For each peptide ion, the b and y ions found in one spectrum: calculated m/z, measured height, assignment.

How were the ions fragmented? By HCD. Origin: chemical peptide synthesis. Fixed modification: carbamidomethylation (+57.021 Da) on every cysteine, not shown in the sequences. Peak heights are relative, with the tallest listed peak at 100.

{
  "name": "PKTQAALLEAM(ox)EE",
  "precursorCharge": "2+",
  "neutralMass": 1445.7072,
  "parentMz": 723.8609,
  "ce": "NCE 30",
  "mz": [148.060, 226.155, 277.103, 327.203, 424.138, 455.261, 476.777, 495.176, 512.295, 526.298, 585.813, 597.336, 624.218, 650.334, 710.420, 737.302, 823.504, 952.546, 1023.583, 1170.619],
  "y": [18, 32, 24, 12, 79, 21, 31, 41, 40, 43, 36, 63, 29, 50, 83, 21, 100, 70, 73, 45],
  "assignment": ["y1+", "b2+", "y2+", "b3+", "y3+", "b4+", "b9++", "y4+", "b10++", "b5+", "b11++", "b6+", "y5+", "b12++", "b7+", "y6+", "b8+", "b9+", "b10+", "b11+"]
}

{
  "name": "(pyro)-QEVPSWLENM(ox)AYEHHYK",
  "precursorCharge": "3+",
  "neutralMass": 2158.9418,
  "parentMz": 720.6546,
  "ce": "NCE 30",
  "mz": [147.113, 241.082, 292.651, 310.176, 340.150, 357.172, 437.203, 438.704, 447.235, 474.222, 524.235, 547.740, 584.294, 604.761, 669.283, 710.314, 713.337, 725.825, 818.864, 862.380, 876.400, 910.907, 947.437, 1094.472, 1208.515, 1337.558, 1450.642],
  "y": [15, 16, 3, 29, 11, 6, 5, 6, 31, 3, 4, 4, 26, 19, 30, 4, 25, 60, 68, 81, 26, 100, 24, 8, 14, 15, 6],
  "assignment": ["y1+", "b2+", "y4++", "y2+", "b3+", "y5++", "b4+", "y6++", "y3+", "y7++", "b5+", "y8++", "y4+", "y9++", "y10++", "b6+", "y5+", "y11++", "y12++", "y13++", "y6+", "y14++", "y7+", "y8+", "y9+", "y10+", "y11+"]
}

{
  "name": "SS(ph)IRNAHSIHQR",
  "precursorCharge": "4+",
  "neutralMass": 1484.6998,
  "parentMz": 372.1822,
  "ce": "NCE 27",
  "mz": [175.119, 220.622, 259.809, 277.164, 283.488, 303.178, 320.680, 373.536, 389.209, 411.230, 440.236, 481.749, 553.320, 640.353, 777.411],
  "y": [18, 34, 6, 8, 5, 52, 33, 11, 41, 22, 100, 6, 37, 76, 4],
  "assignment": ["y1+", "y3++", "y6+++", "y4++", "y7+++", "y2+", "y5++", "y9+++", "y6++", "y10+++", "y3+", "y8++", "y4+", "y5+", "y6+"]
}

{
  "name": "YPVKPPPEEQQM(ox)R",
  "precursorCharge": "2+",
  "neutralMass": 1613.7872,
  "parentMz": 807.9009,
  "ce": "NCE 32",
  "mz": [261.123, 360.192, 467.208, 488.287, 515.735, 564.261, 578.271, 585.340, 628.309, 707.314, 726.369, 933.409, 1030.462, 1127.515, 1255.610, 1354.678],
  "y": [55, 33, 3, 32, 14, 34, 2, 7, 14, 2, 3, 7, 21, 100, 5, 5],
  "assignment": ["b2+", "b3+", "y7++", "b4+", "y8++", "y9++", "y4+", "b5+", "y10++", "y5+", "y12++", "y7+", "y8+", "y9+", "y10+", "y11+"]
}

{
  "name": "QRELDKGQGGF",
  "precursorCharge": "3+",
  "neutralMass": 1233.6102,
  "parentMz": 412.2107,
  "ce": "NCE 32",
  "mz": [166.086, 223.108, 285.167, 414.210, 527.294, 535.273, 642.321, 827.437],
  "y": [100, 15, 11, 23, 17, 4, 86, 4],
  "assignment": ["y1+", "y2+", "b2+", "b3+", "b4+", "b10++", "b5+", "b7+"]
}

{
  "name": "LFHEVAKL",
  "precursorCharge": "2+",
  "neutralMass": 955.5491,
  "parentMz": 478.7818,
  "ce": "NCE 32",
  "mz": [132.102, 260.197, 331.234, 348.706, 398.219, 413.235, 422.240, 430.302, 527.261, 559.345, 626.330, 696.404, 697.367, 825.462, 843.472],
  "y": [48, 72, 12, 100, 53, 8, 52, 21, 59, 31, 41, 60, 45, 17, 86],
  "assignment": ["y1+", "y2+", "y3+", "y6++", "b3+", "b7++", "y7++", "y4+", "b4+", "y5+", "b5+", "y6+", "b6+", "b7+", "y7+"]
}